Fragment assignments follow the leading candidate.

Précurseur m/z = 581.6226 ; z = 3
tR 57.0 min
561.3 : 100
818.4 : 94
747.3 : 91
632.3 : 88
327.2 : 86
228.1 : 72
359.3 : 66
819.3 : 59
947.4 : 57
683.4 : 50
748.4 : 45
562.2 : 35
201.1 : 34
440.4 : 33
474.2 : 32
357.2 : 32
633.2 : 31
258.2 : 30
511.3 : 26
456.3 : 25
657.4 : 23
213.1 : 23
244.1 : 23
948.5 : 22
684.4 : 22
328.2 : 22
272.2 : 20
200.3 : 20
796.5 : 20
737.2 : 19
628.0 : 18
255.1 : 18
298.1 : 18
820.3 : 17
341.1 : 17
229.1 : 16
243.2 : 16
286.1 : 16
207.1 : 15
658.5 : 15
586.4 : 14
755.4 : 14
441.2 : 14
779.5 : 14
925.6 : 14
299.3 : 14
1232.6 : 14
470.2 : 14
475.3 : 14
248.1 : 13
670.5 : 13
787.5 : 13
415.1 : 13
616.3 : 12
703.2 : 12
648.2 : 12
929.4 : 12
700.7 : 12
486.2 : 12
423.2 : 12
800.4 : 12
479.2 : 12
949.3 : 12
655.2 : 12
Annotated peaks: 272.2 is y2+ +PR, 359.3 is y3+ +S, 474.2 is y4+ +D, 561.3 is y5+ +S, 632.3 is y6+ +A, 747.3 is y7+ +D, 818.4 is y8+ +A, 947.4 is y9+ +E, 1232.6 is y12+ +GDI, 228.1 is b2+ +NL, 327.2 is b3+ +V, 440.4 is b4+ +L, 511.3 is b5+ +A, 683.4 is b7+ +GD, 796.5 is b8+ +I, 925.6 is b9+ +E, 255.1 is y2-NH3+, 456.3 is y4-H2O+, 929.4 is y9-H2O+, 423.2 is b4-NH3+, 779.5 is b8-NH3+, 475.3 is y4+ isotope, 562.2 is y5+ isotope, 633.2 is y6+ isotope, 684.4 is b7+ isotope, 748.4 is y7+ isotope, 819.3 is y8+ isotope, 948.5 is y9+ isotope
Peptide candidates:
#1 NLVLAGDIEADASDSPR (prob. 0.99)
Modifications: none; Elemental formula: C72H119N21O29; Calculated mass: 1741.8483 Da; Intensity explained: 66%; Backbone bonds with an ion: 13 of 16; Order taken from the database: N1-L2, G6-D7, P16-R17

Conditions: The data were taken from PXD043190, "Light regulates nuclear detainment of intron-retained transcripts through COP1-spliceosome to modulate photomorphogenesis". The biological material was derived from Arabidopsis thaliana. Sample conditions: genotype: DCS5 overexpression (YFP tag); treatment: immunoprecipitation bait DCS5 (YFP tag). The enzyme used for digestion was trypsin. Fragmentation was carried out by HCD, with Orbitrap Fusion as the instrument. Fragments were measured at unit resolution, so match them within 0.5 m/z.